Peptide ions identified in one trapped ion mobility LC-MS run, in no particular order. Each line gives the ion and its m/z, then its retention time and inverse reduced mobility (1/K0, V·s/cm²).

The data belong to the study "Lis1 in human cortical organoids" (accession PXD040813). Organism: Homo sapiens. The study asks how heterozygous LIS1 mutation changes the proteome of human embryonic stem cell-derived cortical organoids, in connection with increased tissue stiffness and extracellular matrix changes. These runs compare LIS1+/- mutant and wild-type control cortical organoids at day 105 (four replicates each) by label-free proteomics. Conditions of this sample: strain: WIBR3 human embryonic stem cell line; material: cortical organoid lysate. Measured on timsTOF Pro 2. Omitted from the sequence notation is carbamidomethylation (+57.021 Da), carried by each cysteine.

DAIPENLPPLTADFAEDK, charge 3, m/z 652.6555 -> 1/K0 0.805, RT 70.3 min
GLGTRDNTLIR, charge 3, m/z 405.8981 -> 1/K0 0.721, RT 20.9 min
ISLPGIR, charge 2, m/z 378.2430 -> 1/K0 0.710, RT 42.0 min
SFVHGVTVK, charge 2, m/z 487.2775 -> 1/K0 0.811, RT 18.1 min
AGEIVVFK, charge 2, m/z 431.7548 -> 1/K0 0.748, RT 36.5 min
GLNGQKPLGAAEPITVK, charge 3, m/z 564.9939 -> 1/K0 0.804, RT 35.3 min
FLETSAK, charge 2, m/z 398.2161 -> 1/K0 0.729, RT 12.1 min
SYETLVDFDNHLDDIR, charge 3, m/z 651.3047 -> 1/K0 0.828, RT 61.9 min
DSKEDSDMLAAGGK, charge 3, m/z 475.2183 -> 1/K0 0.743, RT 16.0 min
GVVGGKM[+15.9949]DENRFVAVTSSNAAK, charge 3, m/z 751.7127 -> 1/K0 0.923, RT 28.7 min
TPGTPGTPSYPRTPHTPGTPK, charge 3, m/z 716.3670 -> 1/K0 0.902, RT 25.6 min
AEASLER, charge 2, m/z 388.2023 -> 1/K0 0.712, RT 5.0 min
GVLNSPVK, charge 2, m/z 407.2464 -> 1/K0 0.748, RT 20.6 min
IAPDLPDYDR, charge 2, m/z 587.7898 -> 1/K0 0.860, RT 38.8 min
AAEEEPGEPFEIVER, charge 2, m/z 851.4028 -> 1/K0 1.034, RT 51.6 min
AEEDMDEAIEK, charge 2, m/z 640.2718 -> 1/K0 0.884, RT 23.3 min
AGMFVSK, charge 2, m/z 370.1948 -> 1/K0 0.684, RT 15.3 min
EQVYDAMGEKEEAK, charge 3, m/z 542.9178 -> 1/K0 0.850, RT 19.4 min
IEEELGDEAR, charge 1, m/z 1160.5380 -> 1/K0 1.455, RT 21.0 min
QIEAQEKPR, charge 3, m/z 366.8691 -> 1/K0 0.708, RT 3.8 min
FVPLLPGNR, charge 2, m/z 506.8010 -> 1/K0 0.820, RT 48.0 min
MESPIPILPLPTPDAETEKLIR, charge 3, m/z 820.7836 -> 1/K0 0.910, RT 83.7 min
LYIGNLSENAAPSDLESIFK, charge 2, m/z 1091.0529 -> 1/K0 1.216, RT 80.9 min
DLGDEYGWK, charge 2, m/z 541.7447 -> 1/K0 0.806, RT 42.5 min
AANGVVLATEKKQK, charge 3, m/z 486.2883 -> 1/K0 0.760, RT 7.1 min
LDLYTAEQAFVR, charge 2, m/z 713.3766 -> 1/K0 0.941, RT 65.2 min
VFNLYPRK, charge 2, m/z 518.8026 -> 1/K0 0.854, RT 27.6 min
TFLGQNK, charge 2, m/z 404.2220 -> 1/K0 0.729, RT 11.7 min
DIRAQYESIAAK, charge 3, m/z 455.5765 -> 1/K0 0.731, RT 33.2 min